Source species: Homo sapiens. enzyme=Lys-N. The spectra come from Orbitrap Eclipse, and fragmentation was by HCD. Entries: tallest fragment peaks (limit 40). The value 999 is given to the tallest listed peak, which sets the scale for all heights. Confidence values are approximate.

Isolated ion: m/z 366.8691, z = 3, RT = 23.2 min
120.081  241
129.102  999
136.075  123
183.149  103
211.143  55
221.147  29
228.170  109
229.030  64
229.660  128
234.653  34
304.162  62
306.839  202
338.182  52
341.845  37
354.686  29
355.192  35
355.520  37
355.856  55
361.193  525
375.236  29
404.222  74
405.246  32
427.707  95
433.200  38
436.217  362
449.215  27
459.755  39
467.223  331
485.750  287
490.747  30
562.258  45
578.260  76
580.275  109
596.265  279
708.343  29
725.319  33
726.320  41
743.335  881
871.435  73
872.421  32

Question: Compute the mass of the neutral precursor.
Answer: By the relation M = (m/z − 1.00728) × 3, M is 1097.585 Da.

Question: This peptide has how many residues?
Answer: 8 residues.

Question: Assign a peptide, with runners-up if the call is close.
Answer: KVKFEERY
Match probability: 0.99
Runners-up: none

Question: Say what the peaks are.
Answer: y2 = 338.182 | y3 = 467.223 | y4 = 596.265 | y5 = 743.335 | y6 = 871.435 | y6(2+) = 436.217 | y7(2+) = 485.750 | b2 = 228.170 | y3-H2O = 449.215 | y4-H2O = 578.260 | y5-H2O = 725.319 | y6-NH3(2+) = 427.707 | b2-NH3 = 211.143 | precursor-NH3(3+) = 361.193 | int. VKF = 375.236 | int. FEER = 562.258 | imm(F) = 120.081 | imm(Y) = 136.075

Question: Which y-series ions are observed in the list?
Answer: y2, y3, y4, y5, y6 and y7.